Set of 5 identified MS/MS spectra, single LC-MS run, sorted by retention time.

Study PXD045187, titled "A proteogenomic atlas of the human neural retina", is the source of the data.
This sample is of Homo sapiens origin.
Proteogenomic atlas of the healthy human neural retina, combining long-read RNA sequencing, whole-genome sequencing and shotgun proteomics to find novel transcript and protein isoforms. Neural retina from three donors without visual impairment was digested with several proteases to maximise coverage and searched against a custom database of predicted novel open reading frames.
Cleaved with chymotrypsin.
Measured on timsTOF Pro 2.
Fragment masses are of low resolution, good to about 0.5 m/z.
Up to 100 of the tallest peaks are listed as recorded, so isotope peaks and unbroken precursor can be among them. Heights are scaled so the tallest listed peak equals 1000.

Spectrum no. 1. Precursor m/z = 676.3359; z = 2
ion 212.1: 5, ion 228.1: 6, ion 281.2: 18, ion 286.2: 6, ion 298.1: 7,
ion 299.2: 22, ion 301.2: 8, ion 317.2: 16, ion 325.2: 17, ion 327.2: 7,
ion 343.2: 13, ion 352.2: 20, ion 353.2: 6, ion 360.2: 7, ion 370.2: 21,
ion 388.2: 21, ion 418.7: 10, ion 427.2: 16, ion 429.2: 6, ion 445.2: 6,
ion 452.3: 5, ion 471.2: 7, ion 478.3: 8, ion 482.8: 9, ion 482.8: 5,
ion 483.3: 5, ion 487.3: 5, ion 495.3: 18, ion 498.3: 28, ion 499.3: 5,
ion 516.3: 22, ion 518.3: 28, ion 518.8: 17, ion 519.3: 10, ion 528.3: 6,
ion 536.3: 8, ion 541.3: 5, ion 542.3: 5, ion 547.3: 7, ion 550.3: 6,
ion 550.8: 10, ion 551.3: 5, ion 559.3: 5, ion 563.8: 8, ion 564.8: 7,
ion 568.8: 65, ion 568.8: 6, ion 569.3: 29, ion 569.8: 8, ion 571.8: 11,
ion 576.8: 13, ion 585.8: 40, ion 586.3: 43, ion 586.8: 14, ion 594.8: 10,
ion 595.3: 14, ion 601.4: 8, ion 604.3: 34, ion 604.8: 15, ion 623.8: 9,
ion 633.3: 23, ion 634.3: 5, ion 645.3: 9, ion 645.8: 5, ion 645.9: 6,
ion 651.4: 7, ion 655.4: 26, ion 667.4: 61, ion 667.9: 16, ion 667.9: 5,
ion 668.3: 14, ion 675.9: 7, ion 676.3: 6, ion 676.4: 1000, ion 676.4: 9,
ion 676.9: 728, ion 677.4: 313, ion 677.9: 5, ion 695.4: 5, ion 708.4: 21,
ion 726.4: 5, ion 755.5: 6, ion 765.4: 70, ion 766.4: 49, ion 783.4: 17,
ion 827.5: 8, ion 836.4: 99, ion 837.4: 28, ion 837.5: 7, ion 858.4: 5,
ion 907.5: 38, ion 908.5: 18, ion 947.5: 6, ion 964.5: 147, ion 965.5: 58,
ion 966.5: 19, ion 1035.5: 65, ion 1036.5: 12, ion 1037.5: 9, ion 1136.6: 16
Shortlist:
  SGATAGAAGGRGKGAY | confident
Mods: none; Monoisotopic mass: 1350.6640 Da; Bond coverage: 11 of 15; Protein match: T-complex protein 1 subunit delta (CCT4, P50991); Position in protein: 9-24
Identified fragments: 495.3 is y(5); 651.4 is y(6); 708.4 is y(7); 765.4 is y(8); 836.4 is y(9); 418.7 is y(9) 2+; 907.5 is y(10); 964.5 is y(11); 482.8 is y(11) 2+; 1035.5 is y(12); 518.3 is y(12) 2+; 1136.6 is y(13); 568.8 is y(13) 2+; 604.3 is y(14) 2+; 317.2 is b(4); 388.2 is b(5); 445.2 is b(6); 516.3 is b(7); 585.8 is b(15) 2+; 478.3 is y(5)-NH3; 633.3 is y(6)-H2O; 947.5 is y(11)-NH3; 299.2 is b(4)-H2O; 370.2 is b(5)-H2O; 427.2 is b(6)-H2O; 498.3 is b(7)-H2O; 569.3 is b(8)-H2O; 360.2 is a(5); 559.3 is a(8); 667.4 is parent-H2O 2+; 499.3 is b(7)-H2O isotope; 837.4 is y(9) isotope; 908.5 is y(10) isotope; 965.5 is y(11) isotope; 1036.5 is y(12) isotope

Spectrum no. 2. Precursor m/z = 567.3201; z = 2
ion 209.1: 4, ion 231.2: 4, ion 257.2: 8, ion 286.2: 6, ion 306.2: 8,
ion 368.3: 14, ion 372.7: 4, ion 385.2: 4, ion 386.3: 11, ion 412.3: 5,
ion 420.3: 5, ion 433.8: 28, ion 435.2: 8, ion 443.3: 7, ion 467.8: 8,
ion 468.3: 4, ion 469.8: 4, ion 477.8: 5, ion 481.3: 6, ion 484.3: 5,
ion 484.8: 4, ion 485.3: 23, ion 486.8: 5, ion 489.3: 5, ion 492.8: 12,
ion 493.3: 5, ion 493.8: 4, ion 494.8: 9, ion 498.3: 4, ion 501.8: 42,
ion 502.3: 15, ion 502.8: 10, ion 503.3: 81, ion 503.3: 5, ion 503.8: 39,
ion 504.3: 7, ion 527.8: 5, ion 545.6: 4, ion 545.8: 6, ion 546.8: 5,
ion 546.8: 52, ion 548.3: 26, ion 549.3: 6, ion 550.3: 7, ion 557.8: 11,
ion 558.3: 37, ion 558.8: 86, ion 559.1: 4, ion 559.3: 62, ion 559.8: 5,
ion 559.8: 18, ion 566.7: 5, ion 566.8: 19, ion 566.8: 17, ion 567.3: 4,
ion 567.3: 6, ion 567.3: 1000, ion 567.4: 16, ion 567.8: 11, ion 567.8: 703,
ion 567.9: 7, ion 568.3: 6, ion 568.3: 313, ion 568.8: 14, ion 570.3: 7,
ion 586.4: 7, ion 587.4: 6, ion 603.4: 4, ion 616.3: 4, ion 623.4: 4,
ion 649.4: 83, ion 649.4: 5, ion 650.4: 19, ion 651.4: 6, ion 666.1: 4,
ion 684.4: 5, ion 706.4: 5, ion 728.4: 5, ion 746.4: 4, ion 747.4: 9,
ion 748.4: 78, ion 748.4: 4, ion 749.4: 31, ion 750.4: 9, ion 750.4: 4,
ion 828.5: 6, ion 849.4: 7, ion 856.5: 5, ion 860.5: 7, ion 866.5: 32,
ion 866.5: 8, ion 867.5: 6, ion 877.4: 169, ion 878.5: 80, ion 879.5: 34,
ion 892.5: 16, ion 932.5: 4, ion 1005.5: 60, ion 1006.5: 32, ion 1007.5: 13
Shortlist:
  KKEVTLERM | confident
Mods: none; Monoisotopic mass: 1132.6274 Da; Bond coverage: 7 of 8; Protein match: Guanine nucleotide-binding protein G(T) subunit gamma-T1 (GNGT1, P63211); Position in protein: 23-31
Identified fragments: 306.2 is y(2); 435.2 is y(3); 548.3 is y(4); 649.4 is y(5); 748.4 is y(6); 877.4 is y(7); 1005.5 is y(8); 503.3 is y(8) 2+; 257.2 is b(2); 386.3 is b(3); 485.3 is b(4); 586.4 is b(5); 828.5 is b(7); 860.5 is y(7)-NH3; 368.3 is b(3)-H2O; 468.3 is b(4)-NH3; 558.3 is parent-H2O 2+; 549.3 is y(4) isotope; 878.5 is y(7) isotope; 1006.5 is y(8) isotope

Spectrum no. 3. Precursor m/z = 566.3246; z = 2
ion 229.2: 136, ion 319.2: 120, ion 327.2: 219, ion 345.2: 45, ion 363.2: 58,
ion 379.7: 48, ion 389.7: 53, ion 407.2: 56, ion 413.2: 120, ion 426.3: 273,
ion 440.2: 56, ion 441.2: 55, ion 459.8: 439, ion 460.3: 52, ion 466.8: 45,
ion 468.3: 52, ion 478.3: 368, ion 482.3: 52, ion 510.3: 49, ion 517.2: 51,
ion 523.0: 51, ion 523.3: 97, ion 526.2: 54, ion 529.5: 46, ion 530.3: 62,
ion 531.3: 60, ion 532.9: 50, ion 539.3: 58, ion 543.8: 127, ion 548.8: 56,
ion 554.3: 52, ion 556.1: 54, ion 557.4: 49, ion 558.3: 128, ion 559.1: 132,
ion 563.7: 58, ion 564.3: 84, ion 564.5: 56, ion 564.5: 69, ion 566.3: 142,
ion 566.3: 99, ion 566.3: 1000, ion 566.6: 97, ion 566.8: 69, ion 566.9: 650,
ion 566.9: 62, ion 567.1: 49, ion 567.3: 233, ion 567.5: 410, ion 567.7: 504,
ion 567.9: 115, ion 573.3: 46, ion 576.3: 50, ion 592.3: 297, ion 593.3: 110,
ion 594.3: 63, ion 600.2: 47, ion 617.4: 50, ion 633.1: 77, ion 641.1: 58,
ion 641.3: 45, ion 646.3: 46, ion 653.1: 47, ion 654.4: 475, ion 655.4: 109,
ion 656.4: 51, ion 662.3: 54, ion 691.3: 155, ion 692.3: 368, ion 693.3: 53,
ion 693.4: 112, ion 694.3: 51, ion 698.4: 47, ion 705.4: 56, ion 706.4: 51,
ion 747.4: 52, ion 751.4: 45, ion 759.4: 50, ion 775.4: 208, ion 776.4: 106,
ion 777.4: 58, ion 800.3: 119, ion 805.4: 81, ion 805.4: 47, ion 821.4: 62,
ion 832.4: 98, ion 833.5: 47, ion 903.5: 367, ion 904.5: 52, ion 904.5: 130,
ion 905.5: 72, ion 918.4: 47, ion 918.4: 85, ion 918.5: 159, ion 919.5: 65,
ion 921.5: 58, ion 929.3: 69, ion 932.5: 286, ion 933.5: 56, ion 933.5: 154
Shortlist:
  AKYDPSLKPL | confident
Mods: none; Monoisotopic mass: 1130.6336 Da; Bond coverage: 7 of 9; Protein match: Carbonic anhydrase 2 (CA2, P00918); Position in protein: 38-47
Identified fragments: 229.2 is y(2); 557.4 is y(5); 654.4 is y(6); 932.5 is y(8); 363.2 is b(3); 478.3 is b(4); 662.3 is b(6); 775.4 is b(7); 903.5 is b(8); 345.2 is b(3)-H2O; 460.3 is b(4)-H2O; 655.4 is y(6) isotope; 776.4 is b(7) isotope; 904.5 is b(8) isotope; 933.5 is y(8) isotope

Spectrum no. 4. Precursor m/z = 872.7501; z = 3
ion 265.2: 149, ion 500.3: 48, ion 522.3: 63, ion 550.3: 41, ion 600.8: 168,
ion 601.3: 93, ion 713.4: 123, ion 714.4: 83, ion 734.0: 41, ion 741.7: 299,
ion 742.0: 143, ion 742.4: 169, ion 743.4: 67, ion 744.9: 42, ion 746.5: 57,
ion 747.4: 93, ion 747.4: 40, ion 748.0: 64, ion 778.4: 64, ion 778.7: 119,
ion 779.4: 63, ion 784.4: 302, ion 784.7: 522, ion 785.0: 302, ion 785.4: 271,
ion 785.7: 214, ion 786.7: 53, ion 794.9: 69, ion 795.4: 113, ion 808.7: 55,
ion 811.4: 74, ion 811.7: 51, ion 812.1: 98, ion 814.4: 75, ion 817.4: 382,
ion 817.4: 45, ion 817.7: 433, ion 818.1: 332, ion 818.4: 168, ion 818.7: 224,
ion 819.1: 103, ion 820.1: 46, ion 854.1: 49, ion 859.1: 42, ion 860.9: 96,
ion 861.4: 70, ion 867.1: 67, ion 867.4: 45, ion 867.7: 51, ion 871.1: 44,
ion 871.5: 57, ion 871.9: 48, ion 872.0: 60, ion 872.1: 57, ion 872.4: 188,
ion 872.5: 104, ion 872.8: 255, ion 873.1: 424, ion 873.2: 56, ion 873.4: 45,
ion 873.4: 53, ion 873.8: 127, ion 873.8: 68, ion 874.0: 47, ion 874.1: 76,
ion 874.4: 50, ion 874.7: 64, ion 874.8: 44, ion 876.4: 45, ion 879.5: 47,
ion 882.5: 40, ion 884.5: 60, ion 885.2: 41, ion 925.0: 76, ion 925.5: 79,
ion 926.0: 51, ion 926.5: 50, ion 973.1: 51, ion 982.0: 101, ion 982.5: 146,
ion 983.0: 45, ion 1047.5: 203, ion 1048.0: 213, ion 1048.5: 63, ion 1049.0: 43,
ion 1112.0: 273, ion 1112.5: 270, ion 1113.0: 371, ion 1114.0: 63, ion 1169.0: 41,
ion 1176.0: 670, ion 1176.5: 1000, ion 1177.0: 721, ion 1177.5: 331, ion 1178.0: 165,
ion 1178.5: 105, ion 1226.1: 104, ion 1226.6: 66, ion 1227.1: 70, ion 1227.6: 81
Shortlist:
  EKVLEDVGKTTPQYMENMEQVF with an M+1 precursor | fairly confident
  EKVLEDVGKTTPQYMEN[Deamidated]MEQVF | doubtful
Either deamidation, or the instrument picked a heavier isotope.
Mods: none; Monoisotopic mass: 2614.2295 Da; Bond coverage: 9 of 21; Protein match: Protein kinase C and casein kinase substrate in neurons protein 1 (PACSIN1, Q9BY11); Position in protein: 210-231
Identified fragments (first sequence): 265.2 is y(2); 522.3 is y(4); 600.8 is b(11) 2+; 713.4 is b(13) 2+; 794.9 is b(14) 2+; 925.0 is b(16) 2+; 982.5 is b(17) 2+; 1048.0 is b(18) 2+; 1112.0 is b(19) 2+; 742.0 is b(19) 3+; 1176.5 is b(20) 2+; 784.7 is b(20) 3+; 1226.1 is b(21) 2+; 817.7 is b(21) 3+

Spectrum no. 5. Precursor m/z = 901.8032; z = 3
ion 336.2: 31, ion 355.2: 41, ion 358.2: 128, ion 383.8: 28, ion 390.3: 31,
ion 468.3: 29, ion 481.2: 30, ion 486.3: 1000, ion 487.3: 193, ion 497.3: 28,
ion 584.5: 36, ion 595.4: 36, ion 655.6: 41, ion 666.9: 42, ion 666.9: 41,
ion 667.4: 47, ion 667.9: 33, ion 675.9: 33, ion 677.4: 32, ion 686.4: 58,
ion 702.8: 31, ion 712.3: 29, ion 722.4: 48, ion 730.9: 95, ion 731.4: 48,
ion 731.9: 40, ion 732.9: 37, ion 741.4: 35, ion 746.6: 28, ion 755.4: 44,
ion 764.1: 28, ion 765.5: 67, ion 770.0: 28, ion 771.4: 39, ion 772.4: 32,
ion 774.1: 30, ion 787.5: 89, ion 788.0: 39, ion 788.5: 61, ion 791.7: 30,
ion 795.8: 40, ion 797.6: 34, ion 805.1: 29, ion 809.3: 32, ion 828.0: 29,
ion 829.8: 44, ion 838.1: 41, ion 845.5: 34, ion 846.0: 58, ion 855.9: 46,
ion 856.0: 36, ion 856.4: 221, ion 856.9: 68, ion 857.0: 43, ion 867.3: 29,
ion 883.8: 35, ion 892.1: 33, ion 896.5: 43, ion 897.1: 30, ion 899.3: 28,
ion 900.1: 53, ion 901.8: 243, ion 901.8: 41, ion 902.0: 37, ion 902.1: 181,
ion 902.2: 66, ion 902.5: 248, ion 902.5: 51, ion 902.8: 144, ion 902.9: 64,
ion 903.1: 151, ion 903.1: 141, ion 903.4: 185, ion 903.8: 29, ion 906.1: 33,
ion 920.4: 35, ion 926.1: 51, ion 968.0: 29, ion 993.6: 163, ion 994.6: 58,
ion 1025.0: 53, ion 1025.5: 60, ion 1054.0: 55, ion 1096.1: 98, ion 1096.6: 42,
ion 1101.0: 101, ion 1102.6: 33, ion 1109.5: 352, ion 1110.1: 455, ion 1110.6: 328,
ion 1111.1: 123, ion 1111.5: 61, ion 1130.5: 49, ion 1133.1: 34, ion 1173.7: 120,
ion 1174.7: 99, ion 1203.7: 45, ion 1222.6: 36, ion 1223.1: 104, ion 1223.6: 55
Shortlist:
  TTPRPVIVEPLEQLDDEDGLPEKL | confident
Mods: none; Monoisotopic mass: 2702.4014 Da; Bond coverage: 8 of 23; Protein match: Splicing factor, proline- and glutamine-rich (SFPQ, P23246); Position in protein: 440-463
Identified fragments: 486.3 is y(4); 771.4 is y(7); 1130.5 is y(10); 765.5 is b(7); 993.6 is b(9); 1203.7 is b(11); 730.9 is b(13) 2+; 787.5 is b(14) 2+; 1110.1 is b(20) 2+; 1223.1 is b(22) 2+; 1101.0 is b(20)-NH3 2+ or b(20)-H2O 2+; 487.3 is y(4) isotope; 994.6 is b(9) isotope